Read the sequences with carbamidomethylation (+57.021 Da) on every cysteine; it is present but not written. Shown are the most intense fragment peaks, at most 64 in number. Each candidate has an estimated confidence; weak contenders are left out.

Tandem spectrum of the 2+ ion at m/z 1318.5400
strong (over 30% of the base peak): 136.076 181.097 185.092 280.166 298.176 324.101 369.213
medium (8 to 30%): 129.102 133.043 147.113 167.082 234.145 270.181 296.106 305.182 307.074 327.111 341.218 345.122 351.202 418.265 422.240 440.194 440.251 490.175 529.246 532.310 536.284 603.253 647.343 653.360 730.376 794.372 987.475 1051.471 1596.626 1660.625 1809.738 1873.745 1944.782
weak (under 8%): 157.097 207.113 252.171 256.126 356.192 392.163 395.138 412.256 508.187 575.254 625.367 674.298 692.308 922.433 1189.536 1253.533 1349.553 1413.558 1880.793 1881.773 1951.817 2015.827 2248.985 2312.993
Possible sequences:
1. YCPSIAAGGVSCCSDEQM(ox)DNLASK	high
Modifications: oxidation on M18
Elemental formula: C104H166N30O42S4
Calculated mass: 2635.0659 Da
Precursor error: -0.2 ppm
Bond coverage: 17 of 23
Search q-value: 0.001
Residues the ladder does not order: Y1-C2, P3-S4, G8-V10, S11-C12, S14-D15
Interpreted peaks:
129.102	y1-H2O
133.043	C(cam) immonium
136.076	Y immonium
147.113	y1
157.097	int. GV
167.082	int. PS-H2O
185.092	int. PS
234.145	y2
280.166	int. PSI-H2O
296.106	a2
298.176	int. PSI
305.182	y3
324.101	b2
327.111	int. CPS-H2O
345.122	int. CPS
369.213	int. PSIA
418.265	y4
440.251	int. PSIAA
490.175	b4-H2O
508.187	b4
532.310	y5
603.253	b5-H2O
647.343	y6
674.298	b6-H2O
692.308	b6
730.376	y7-CH4SO
794.372	y7
922.433	y8
987.475	y9-CH4SO
1051.471	y9
1189.536	y11-CH4SO
1253.533	y11
1413.558	y12
1596.626	y14-CH4SO
1660.625	y14
1809.738	y17-CH4SO
1873.745	y17
1944.782	y18
1951.817	y19-CH4SO
2015.827	y19
2248.985	y22-CH4SO
2312.993	y22

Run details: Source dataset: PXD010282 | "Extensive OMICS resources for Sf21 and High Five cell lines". The study covers Spodoptera frugiperda and Trichoplusia ni. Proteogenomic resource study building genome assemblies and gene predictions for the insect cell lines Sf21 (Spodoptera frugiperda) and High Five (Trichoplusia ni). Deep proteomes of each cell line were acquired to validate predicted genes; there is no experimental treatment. The proteins had been digested by trypsin. Fragments with a clear isotope pattern were recalculated as singly charged ions.